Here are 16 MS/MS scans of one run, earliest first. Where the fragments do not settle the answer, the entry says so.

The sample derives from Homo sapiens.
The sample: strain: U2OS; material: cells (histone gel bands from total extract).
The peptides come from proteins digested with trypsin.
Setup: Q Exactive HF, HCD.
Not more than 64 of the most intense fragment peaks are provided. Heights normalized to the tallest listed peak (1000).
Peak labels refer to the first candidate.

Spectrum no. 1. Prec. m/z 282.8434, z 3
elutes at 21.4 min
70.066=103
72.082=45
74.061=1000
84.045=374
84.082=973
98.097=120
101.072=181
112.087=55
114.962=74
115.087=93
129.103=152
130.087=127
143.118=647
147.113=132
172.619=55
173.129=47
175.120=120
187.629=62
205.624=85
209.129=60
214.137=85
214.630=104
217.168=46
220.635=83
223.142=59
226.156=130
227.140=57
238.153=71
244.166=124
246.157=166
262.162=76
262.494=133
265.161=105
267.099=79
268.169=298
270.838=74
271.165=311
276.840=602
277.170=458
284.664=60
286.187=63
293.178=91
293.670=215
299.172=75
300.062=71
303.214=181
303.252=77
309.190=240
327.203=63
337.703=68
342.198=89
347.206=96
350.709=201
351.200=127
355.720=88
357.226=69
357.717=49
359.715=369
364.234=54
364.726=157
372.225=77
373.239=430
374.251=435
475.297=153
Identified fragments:
ion	m/z
y1	147.113
y1(2+)	74.061
y2	303.214
y3	374.251
y3(2+)	187.629
y4	475.297
y4(2+)	238.153
y6(2+)	373.239
b2	244.166
b3	372.225
b6(2+)	350.709
y1-H2O	129.103
y1-NH3	130.087
y2-NH3	286.187
y3-NH3	357.226
y5-H2O(2+)	293.178
y5-NH3(2+)	293.670
y6-H2O(2+)	364.234
y6-NH3(2+)	364.726
b2-H2O	226.156
b2-NH3	227.140
b6-NH3(2+)	342.198
prec-H2O(3+)	276.840
prec-NH3(3+)	277.170
immonium Q-NH3	84.045
immonium K-NH3	84.082
immonium Q	101.072
immonium R-NH3	112.087
Candidate peptides:
1. TK[Methyl]QTARK (fairly confident)
Order taken from the database: none

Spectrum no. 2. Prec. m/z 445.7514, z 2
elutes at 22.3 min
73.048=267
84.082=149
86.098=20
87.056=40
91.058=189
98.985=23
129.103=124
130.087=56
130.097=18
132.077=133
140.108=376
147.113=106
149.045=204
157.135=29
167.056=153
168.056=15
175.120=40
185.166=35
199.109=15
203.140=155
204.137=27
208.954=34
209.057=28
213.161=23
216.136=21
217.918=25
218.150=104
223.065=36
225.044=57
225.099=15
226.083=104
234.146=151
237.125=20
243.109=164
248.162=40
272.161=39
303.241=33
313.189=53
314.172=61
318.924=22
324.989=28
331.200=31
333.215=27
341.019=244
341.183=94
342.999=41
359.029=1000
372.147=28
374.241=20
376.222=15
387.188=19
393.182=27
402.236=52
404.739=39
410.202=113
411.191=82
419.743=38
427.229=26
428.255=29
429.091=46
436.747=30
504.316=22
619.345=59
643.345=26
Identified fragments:
ion	m/z
y1	147.113
y2	248.162
y4	376.222
y5	504.316
y6	619.345
y7(2+)	402.236
b2	272.161
b3	387.188
b6	643.345
y1-H2O	129.103
y1-NH3	130.087
prec-H2O(2+)	436.747
immonium K-NH3	84.082
Candidate peptides:
1. SK[Propionyl]DKGATK (tentative)

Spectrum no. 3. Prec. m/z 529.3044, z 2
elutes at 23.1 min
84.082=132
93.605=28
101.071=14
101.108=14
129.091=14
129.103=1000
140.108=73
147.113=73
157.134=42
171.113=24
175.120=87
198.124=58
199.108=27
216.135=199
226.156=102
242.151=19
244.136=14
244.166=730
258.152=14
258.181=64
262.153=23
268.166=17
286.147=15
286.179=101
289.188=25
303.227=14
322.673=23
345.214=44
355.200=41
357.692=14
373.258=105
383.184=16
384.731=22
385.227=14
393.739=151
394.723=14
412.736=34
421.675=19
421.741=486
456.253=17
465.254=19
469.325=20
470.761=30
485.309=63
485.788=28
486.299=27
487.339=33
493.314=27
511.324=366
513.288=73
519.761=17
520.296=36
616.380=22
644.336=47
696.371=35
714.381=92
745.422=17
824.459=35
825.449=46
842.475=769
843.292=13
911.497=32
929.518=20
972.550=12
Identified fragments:
ion	m/z
y1	147.113
y4	616.380
y5	745.422
y6	842.475
y6(2+)	421.741
y7(2+)	485.788
b2	216.135
b7	911.497
b7(2+)	456.253
y1-H2O	129.103
y6-H2O	824.459
y6-NH3	825.449
y6-H2O(2+)	412.736
b2-H2O	198.124
b2-NH3	199.108
prec-H2O(2+)	520.296
internal KPE	355.200
internal PERK[Propionyl]E	696.371
immonium K-NH3	84.082
immonium K	101.108
Candidate peptides:
1. SKPERK[Propionyl]EK (fairly confident)
Order taken from the database: R5-E7

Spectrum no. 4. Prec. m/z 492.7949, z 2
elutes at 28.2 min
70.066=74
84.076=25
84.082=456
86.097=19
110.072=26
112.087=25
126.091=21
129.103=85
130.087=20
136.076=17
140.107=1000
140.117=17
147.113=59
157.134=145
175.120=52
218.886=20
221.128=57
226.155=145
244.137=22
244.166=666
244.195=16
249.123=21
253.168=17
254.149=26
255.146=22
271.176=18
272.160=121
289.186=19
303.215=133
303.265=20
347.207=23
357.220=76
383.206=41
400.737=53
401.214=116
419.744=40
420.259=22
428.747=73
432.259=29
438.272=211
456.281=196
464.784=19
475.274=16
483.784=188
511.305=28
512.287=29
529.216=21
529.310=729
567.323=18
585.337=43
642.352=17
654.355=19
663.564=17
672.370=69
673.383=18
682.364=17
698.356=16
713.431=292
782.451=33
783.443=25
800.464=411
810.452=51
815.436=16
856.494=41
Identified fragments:
ion	m/z
y1	147.113
y2	303.215
y3	432.259
y4	529.310
y5	713.431
y5(2+)	357.220
y6	800.464
y6(2+)	400.737
b2	272.160
b3	456.281
b6(2+)	419.744
y1-H2O	129.103
y1-NH3	130.087
y4-H2O	511.305
y4-NH3	512.287
y6-H2O	782.451
y6-NH3	783.443
b2-H2O	254.149
b3-H2O	438.272
a1	157.134
a2	244.166
internal PER	383.206
internal K[Propionyl]PER	567.323
immonium P	70.066
immonium K-NH3	84.082
immonium R-NH3	112.087
Candidate peptides:
1. K[Propionyl]SK[Propionyl]PERK (leaning)
2. [Propionyl]-KSK[Propionyl]PERK (doubtful)
The fragments leave the site open.

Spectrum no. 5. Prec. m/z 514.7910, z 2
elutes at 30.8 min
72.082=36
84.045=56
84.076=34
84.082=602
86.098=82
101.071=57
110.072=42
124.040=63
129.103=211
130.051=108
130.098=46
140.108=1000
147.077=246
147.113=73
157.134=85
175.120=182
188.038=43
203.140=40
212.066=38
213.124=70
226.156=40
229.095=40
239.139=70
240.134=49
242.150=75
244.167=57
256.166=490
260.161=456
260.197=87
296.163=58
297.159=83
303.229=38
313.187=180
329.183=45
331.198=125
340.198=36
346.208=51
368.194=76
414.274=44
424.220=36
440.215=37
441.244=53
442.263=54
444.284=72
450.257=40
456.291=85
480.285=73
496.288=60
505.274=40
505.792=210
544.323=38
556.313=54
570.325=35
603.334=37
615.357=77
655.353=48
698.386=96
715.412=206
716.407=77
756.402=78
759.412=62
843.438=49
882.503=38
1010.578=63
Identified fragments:
ion	m/z
y1	147.077
y2	331.198
b3	329.183
b4	442.263
b5	570.325
b6	698.386
b7	882.503
y1-NH3	130.051
y2-H2O	313.187
y3-H2O	441.244
b2-H2O	240.134
b4-NH3(2+)	213.124
a4	414.274
prec-H2O(2+)	505.792
immonium E-H2O	84.045
immonium K-NH3	84.082
immonium L/I	86.098
immonium Q	101.071
Candidate peptides:
1. KEALQQK[Propionyl]Q (fairly confident)
Order taken from the database: K1-A3

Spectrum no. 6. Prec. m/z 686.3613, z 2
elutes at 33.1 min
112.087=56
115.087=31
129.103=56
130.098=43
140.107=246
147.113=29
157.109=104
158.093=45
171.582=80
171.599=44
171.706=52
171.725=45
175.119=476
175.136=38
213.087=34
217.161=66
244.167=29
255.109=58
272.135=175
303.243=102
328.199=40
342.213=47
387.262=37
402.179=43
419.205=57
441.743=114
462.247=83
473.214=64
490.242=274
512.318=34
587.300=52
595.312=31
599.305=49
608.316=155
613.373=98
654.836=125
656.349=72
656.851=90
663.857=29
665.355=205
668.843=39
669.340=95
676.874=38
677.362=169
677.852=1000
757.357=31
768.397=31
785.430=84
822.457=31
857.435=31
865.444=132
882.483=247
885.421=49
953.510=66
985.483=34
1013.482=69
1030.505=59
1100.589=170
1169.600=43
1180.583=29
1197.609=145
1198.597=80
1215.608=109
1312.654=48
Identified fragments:
ion	m/z
y1	175.119
y6	785.430
y7	882.483
y7(2+)	441.743
y8	953.510
y9	1100.589
y10	1215.608
y10(2+)	608.316
b2	272.135
b3	419.205
b4	490.242
b5	587.300
b10	1197.609
b10(2+)	599.305
y1-H2O	157.109
y1-NH3	158.093
y6-NH3	768.397
y7-NH3	865.444
y10-NH3	1198.597
b2-NH3	255.109
b3-NH3	402.179
b4-NH3	473.214
b10-NH3	1180.583
a4	462.247
prec-H2O(2+)	677.362
prec-NH3(2+)	677.852
immonium R-NH3	112.087
Candidate peptides:
1. RDFAPPGQQK[Lactyl]R (leaning)

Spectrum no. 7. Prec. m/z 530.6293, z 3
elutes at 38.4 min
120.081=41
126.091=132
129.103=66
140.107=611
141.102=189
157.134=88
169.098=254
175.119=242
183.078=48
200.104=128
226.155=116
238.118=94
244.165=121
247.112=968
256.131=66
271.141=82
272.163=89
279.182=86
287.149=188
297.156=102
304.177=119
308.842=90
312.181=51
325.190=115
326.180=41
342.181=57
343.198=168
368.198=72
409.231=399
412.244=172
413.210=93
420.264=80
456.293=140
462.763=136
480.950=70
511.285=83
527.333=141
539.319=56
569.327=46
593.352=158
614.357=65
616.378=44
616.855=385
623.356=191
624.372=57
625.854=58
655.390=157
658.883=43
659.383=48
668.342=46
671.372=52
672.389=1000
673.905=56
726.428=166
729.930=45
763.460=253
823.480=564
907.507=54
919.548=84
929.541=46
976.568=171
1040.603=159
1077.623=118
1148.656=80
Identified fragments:
ion	m/z
y1	175.119
y3	456.293
y4	527.333
y5	655.390
y6	726.428
y7	823.480
y7(2+)	412.244
b2	200.104
b3	271.141
b4	342.181
b8	668.342
b2-NH3	183.078
internal PAS-H2O	238.118
internal PAS	256.131
internal PAQ	297.156
Candidate peptides:
1. AQAAAPASVPAQAPK[Propionyl]R (fairly confident)
Order taken from the database: A1-Q2, A5-S8, P14-K15

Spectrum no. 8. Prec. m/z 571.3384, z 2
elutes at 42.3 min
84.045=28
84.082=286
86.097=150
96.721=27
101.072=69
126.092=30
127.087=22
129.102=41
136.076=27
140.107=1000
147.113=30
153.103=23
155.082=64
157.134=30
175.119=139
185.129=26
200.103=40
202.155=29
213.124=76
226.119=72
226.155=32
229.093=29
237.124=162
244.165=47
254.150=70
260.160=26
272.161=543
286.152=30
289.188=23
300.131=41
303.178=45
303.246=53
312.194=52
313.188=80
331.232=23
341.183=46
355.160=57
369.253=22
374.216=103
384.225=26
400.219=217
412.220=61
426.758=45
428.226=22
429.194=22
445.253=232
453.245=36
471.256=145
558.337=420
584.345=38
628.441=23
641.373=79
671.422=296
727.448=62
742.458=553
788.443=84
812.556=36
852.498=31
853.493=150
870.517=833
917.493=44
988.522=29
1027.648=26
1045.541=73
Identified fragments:
ion	m/z
y1	175.119
y2	303.178
y3	374.216
y4	445.253
y5	558.337
y6	671.422
y7	742.458
y8	870.517
b2	272.161
b3	400.219
b4	471.256
b5	584.345
y2-NH3	286.152
y4-NH3	428.226
y8-NH3	853.493
b2-H2O	254.150
b4-H2O	453.245
a2	244.165
internal AI-CO	157.134
internal AI	185.129
internal QA	200.103
internal K[Propionyl]Q	313.188
internal AILA	369.253
internal K[Propionyl]QA	384.225
immonium Q-NH3	84.045
immonium L/I	86.097
immonium Q	101.072
Candidate peptides:
1. SK[Propionyl]QAILAAQR (fairly confident)
Order taken from the database: S1-K2

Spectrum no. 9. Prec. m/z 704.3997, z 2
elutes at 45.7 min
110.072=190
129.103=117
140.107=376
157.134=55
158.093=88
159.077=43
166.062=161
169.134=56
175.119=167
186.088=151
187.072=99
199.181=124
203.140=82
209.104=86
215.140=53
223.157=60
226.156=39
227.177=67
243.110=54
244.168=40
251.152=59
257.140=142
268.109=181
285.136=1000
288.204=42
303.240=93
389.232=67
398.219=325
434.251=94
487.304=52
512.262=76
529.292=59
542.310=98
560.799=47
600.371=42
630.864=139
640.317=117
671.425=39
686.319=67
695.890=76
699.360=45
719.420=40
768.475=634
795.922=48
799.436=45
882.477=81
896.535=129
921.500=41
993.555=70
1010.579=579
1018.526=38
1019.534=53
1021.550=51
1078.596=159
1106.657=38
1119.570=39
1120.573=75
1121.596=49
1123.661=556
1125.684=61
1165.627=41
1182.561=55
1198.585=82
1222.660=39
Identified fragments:
ion	m/z
y1	175.119
y3	487.304
y5	671.425
y6	768.475
y7	896.535
y8	1010.579
y9	1123.661
y10(2+)	630.864
b2	285.136
b3	398.219
b4	512.262
b5	640.317
b8	921.500
y1-NH3	158.093
y8-NH3	993.555
a2	257.140
prec-NH3(2+)	695.890
internal HI-CO	223.157
internal NQ	243.110
internal HI	251.152
immonium H	110.072
Candidate peptides:
1. FHINQPALK[Propionyl]QR (fairly confident)
Order taken from the database: A7-L8, K9-Q10

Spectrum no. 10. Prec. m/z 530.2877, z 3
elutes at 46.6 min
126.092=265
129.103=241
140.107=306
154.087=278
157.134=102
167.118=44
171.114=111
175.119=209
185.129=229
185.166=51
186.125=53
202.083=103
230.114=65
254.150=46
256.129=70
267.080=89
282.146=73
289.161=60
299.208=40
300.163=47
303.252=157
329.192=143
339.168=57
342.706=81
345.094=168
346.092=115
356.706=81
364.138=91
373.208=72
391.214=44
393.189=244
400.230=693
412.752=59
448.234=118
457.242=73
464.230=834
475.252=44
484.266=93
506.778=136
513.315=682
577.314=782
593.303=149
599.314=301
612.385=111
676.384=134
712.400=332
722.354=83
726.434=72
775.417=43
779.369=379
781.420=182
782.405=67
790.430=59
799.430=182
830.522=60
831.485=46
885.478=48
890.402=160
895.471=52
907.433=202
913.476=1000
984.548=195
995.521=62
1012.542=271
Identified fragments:
ion	m/z
y1	175.119
y3	393.189
y4	464.230
y5	577.314
y5(2+)	289.161
y6	676.384
y7	790.430
b4	599.314
b4(2+)	300.163
b5	712.400
b5(2+)	356.706
b6	799.430
b7	913.476
b7(2+)	457.242
b8	1012.542
b8(2+)	506.778
y3-CH4SO	329.192
y4-CH4SO	400.230
y5-CH4SO	513.315
y6-CH4SO	612.385
b6-H2O	781.420
b6-NH3	782.405
b6-H2O(2+)	391.214
b7-H2O	895.471
b7-H2O(2+)	448.234
b8-NH3	995.521
a1	157.134
a7	885.478
a8	984.548
internal LA	185.129
internal SN	202.083
Candidate peptides:
1. K[Propionyl]REELSNVLAAM[Oxidation]R (tentative)
2. [Propionyl]-KREELSNVLAAM[Oxidation]R (tentative)
The fragments leave the site open.

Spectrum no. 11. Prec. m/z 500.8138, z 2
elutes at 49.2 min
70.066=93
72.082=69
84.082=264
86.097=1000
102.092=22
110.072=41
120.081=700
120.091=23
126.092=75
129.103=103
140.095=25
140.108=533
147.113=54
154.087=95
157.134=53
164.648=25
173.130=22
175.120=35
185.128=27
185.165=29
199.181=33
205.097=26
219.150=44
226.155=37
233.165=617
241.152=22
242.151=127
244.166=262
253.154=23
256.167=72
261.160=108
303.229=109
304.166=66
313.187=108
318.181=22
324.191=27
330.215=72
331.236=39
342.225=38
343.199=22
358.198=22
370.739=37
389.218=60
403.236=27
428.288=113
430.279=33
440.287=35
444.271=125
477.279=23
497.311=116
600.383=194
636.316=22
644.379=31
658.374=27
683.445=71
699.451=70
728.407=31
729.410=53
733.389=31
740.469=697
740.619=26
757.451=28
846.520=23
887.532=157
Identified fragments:
ion	m/z
y1	147.113
y2	244.166
y3	428.288
y5	683.445
y5(2+)	342.225
y6	740.469
y6(2+)	370.739
y7	887.532
y7(2+)	444.271
b2	261.160
b3	318.181
b6	757.451
y1-H2O	129.103
y2-H2O	226.155
a2	233.165
internal FG	205.097
internal GK[Propionyl]	242.151
internal K[Propionyl]A	256.167
internal GK[Propionyl]A	313.187
internal FGK[Propionyl]	389.218
internal K[Propionyl]AK[Propionyl]	440.287
internal GK[Propionyl]AK[Propionyl]	497.311
immonium P	70.066
immonium K-NH3	84.082
immonium L/I	86.097
immonium F	120.081
Candidate peptides:
1. LFGK[Propionyl]AK[Propionyl]PK (fairly confident)
Order taken from the database: K4-A5

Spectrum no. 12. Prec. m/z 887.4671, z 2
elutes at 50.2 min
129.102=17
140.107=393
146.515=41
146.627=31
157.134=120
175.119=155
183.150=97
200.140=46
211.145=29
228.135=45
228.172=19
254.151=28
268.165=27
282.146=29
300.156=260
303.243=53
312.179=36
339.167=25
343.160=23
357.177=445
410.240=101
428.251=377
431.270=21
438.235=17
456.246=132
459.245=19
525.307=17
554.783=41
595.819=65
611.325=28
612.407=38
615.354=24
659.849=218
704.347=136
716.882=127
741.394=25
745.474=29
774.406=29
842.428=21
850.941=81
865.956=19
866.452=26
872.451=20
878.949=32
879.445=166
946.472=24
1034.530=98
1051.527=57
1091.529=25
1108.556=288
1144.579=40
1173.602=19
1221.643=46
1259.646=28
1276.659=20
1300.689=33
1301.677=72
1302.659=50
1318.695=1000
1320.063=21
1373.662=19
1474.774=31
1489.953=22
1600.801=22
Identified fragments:
ion	m/z
y1	175.119
y2	312.179
y3	459.245
y6	704.347
y8	1051.527
y9	1108.556
y9(2+)	554.783
y10	1221.643
y10(2+)	611.325
y11	1318.695
y11(2+)	659.849
y13	1474.774
b2	300.156
b3	357.177
b4	456.246
y9-NH3	1091.529
y11-H2O	1300.689
y11-NH3	1301.677
b2-H2O	282.146
b3-H2O	339.167
b4-H2O	438.235
a1	157.134
a4	428.251
prec-NH3(2+)	878.949
internal PI-CO	183.150
internal PI	211.145
internal GVP	254.151
internal PIG	268.165
internal PIGYK[Propionyl]	615.354
Candidate peptides:
1. K[Propionyl]DGVPIGYK[Propionyl]GSTFHR (fairly confident)
Order taken from the database: K1-D2, Y8-K9, G10-T12

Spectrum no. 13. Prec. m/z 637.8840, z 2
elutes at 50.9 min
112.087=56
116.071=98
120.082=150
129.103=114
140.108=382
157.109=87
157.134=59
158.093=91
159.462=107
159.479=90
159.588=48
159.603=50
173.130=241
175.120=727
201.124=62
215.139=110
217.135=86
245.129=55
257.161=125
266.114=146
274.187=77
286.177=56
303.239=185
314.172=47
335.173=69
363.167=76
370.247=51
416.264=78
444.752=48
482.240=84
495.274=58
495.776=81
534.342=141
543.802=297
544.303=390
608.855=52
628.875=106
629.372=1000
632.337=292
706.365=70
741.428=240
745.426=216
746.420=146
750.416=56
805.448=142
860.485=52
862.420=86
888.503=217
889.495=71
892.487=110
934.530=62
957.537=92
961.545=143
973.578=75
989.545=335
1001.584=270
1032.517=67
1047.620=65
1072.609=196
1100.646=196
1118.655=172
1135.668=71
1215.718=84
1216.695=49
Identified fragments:
ion	m/z
y1	175.120
y2	274.187
y4	534.342
y6	750.416
y7	934.530
y8	1047.620
y9	1118.655
b6	741.428
b7	888.503
b7(2+)	444.752
b8	1001.584
b9	1100.646
y1-H2O	157.109
y1-NH3	158.093
y2-NH3	257.161
y3-NH3	370.247
prec-H2O(2+)	628.875
prec-NH3(2+)	629.372
immonium R-NH3	112.087
immonium F	120.082
Candidate peptides:
1. RALK[Propionyl]SEFLVR (fairly confident)
Order taken from the database: S5-E6

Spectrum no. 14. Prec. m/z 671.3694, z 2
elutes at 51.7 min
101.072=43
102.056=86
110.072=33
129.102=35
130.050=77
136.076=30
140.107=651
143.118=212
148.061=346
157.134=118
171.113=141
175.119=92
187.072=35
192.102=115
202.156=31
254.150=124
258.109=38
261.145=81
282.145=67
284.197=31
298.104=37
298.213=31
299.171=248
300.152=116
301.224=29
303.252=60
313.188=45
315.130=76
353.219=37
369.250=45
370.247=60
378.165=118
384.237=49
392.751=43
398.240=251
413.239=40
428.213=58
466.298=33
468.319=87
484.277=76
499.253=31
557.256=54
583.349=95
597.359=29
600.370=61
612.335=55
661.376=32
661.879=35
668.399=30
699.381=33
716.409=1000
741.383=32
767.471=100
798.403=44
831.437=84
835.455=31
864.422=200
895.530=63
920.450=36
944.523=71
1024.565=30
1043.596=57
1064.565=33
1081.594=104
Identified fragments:
ion	m/z
y1	148.061
y2	261.145
b2	171.113
b3	284.197
b4	468.319
b5	583.349
b6	767.471
b6(2+)	384.237
b7	895.530
b8	1024.565
b9	1081.594
y1-H2O	130.050
y3-H2O	300.152
y5-H2O	557.256
y6-H2O	741.383
b9-NH3	1064.565
a2	143.118
internal QEG	315.130
internal AIK[Propionyl]	369.250
internal IK[Propionyl]D	413.239
internal DK[Propionyl]Q	428.213
internal K[Propionyl]DK[Propionyl]	484.277
internal K[Propionyl]QEG	499.253
internal IK[Propionyl]DK[Propionyl]	597.359
internal K[Propionyl]DK[Propionyl]Q	612.335
immonium Q	101.072
immonium E	102.056
Candidate peptides:
1. VAIK[Propionyl]DK[Propionyl]QEGIE (fairly confident)
Order taken from the database: V1-A2

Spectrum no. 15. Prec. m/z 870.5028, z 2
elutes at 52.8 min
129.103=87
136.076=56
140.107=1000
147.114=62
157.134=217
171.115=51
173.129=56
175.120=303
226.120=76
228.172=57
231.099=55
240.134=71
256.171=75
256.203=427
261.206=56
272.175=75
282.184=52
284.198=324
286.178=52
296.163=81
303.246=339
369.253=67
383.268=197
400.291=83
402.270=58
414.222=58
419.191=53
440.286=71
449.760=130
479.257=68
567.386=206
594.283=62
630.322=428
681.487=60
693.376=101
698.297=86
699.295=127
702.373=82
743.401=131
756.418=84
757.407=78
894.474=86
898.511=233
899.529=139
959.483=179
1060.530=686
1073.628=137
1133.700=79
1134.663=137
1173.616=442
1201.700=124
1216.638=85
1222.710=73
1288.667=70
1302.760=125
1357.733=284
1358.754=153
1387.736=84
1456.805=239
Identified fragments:
ion	m/z
y1	175.120
y5	630.322
y6	743.401
y8	959.483
y9	1060.530
y10	1173.616
y11	1357.733
y12	1456.805
b2	284.198
b3	383.268
b4	567.386
a1	157.134
a2	256.203
internal PQ	226.120
internal TE	231.099
Candidate peptides:
1. K[Propionyl]VVK[Propionyl]ITSEIPQTER (fairly confident)
Order taken from the database: K1-V2, S7-E8, P10-E13

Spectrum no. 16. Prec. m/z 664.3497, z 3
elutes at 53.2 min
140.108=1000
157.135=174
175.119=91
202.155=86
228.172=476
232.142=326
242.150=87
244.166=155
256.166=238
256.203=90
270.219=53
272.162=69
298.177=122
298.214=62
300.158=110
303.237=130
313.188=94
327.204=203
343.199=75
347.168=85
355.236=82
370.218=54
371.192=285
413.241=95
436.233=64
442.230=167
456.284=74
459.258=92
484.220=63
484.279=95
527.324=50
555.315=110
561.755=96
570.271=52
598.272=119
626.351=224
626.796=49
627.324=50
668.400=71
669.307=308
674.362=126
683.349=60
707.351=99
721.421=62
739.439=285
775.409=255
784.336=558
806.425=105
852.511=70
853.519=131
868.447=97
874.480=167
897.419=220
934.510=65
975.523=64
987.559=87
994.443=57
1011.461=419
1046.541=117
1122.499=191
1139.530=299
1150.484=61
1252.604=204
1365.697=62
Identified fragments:
ion	m/z
y1	175.119
y2	232.142
y3	347.168
y4	484.220
y5	598.272
y6	669.307
y7	784.336
y8	897.419
y9	1011.461
y10	1139.530
y10(2+)	570.271
y11	1252.604
y12	1365.697
y12(2+)	683.349
y13(2+)	775.409
y15(2+)	868.447
b2	256.166
b3	327.204
b4	442.230
b5	626.351
b6	739.439
b6(2+)	370.218
b7	852.511
y9-NH3	994.443
y10-NH3	1122.499
y10-NH3(2+)	561.755
b6-H2O	721.421
a1	157.135
a2	228.172
internal IQ	242.150
internal K[Propionyl]L-CO	270.219
internal DK[Propionyl]-CO	272.162
internal K[Propionyl]L	298.214
internal DK[Propionyl]	300.158
internal LIQ	355.236
internal ADK[Propionyl]	371.192
internal DK[Propionyl]L	413.241
internal ADK[Propionyl]L	484.279
Candidate peptides:
1. K[Propionyl]AADK[Propionyl]LIQNLDANHDGR (leaning)
2. [Propionyl]-KAADK[Propionyl]LIQNLDANHDGR (doubtful)
The fragments leave the site open.